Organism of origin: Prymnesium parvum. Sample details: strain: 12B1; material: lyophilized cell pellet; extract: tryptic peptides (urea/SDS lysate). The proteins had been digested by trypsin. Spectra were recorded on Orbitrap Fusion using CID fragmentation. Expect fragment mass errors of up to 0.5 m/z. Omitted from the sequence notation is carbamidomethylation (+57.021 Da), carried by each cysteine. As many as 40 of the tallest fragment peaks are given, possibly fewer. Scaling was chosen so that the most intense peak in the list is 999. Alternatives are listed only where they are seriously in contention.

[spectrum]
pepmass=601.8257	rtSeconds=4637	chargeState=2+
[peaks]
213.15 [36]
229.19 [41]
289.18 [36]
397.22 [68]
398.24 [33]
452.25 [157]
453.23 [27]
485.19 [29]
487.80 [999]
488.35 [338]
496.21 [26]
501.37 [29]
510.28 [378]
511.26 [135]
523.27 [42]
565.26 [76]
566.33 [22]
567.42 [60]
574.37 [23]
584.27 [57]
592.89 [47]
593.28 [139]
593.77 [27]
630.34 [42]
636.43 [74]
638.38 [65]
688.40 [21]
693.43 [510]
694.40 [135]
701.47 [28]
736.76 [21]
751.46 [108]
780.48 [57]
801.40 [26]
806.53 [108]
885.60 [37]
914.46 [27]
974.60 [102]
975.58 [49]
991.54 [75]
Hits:
  LDPAIGALYNR - 0.99
Mods: none | Precursor error: -7.2 ppm | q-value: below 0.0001 | Protein's organism: Prymnesium parvum | Observed mass: 1201.637 Da
What each peak is: b2 229.19, y2 289.18, b4 397.22, y3 452.25, y3 iso1 453.23, y9++ 487.80, b5 510.28, b5 iso1 511.26, y4 565.26, y4 iso1 566.33, b6 567.42, precursor-H2O++ 592.89, y5 636.43, b7 638.38, y6 693.43, y6 iso1 694.40, b8 751.46, y7 806.53, b9 914.46, y9 974.60, y9 iso1 975.58